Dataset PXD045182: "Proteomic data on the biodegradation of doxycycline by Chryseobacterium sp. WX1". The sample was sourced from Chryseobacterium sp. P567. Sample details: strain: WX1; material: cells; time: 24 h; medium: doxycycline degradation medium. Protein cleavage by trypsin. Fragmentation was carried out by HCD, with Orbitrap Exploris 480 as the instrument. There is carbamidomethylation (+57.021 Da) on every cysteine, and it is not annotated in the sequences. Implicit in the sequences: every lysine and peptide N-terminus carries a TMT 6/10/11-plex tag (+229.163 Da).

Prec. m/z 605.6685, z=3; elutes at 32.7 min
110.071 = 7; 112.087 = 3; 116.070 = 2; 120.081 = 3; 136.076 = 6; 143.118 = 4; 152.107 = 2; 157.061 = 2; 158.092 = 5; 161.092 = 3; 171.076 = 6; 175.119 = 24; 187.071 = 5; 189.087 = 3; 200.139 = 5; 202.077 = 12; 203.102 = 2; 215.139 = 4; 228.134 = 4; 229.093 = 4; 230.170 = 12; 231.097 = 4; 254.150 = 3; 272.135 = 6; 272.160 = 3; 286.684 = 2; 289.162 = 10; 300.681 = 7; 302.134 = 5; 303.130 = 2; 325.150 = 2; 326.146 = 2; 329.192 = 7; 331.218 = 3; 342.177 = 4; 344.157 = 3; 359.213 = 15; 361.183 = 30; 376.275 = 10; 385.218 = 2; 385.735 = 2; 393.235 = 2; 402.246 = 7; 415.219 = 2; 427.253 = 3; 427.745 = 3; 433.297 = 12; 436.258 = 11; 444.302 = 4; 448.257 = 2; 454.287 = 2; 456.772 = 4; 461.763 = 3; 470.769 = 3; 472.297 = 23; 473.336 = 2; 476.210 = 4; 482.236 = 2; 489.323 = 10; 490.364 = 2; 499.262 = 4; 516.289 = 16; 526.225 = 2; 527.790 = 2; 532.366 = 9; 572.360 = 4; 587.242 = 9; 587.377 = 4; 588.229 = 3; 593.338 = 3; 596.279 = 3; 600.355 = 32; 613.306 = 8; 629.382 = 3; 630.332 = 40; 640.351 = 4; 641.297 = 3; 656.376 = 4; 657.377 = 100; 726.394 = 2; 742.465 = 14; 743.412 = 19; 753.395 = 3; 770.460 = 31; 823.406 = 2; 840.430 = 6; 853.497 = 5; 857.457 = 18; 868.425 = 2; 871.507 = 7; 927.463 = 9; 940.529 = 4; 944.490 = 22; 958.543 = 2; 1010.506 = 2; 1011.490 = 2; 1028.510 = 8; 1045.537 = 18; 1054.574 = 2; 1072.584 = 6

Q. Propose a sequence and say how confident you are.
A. ELQGLTSNLNNLNR (firm)

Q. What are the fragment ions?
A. 112.087 = immonium R-NH3, 158.092 = y1-NH3, 161.092 = TS-CO internal, 171.076 = TS-H2O internal, 175.119 = y1, 189.087 = TS internal, 200.139 = NL-CO internal, 215.139 = LT internal, 228.134 = NL internal, 229.093 = NN internal, 230.170 = whole tag, 254.150 = GLT-H2O internal, 272.135 = y2-NH3, 272.160 = GLT internal, 289.162 = y2, 303.130 = TSN internal, 331.218 = a1, 342.177 = NLN internal, 359.213 = b1, 385.218 = y3-NH3, 402.246 = y3, 444.302 = a2, 454.287 = b2-H2O, 472.297 = b2, 499.262 = y4-NH3, 516.289 = y4, 572.360 = a3, 600.355 = b3, 613.306 = y5-NH3, 629.382 = a4, 630.332 = y5, 640.351 = b4-NH3, 657.377 = b4, 726.394 = y6-NH3, 742.465 = a5, 743.412 = y6, 770.460 = b5, 840.430 = y7-NH3, 853.497 = b6-H2O, 857.457 = y7, 871.507 = b6, 927.463 = y8-NH3, 940.529 = b7-H2O, 944.490 = y8, 958.543 = b7, 1028.510 = y9-NH3, 1045.537 = y9, 1054.574 = b8-H2O, 1072.584 = b8

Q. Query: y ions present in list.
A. y1, y2, y3, y4, y5, y6, y7, y8 and y9.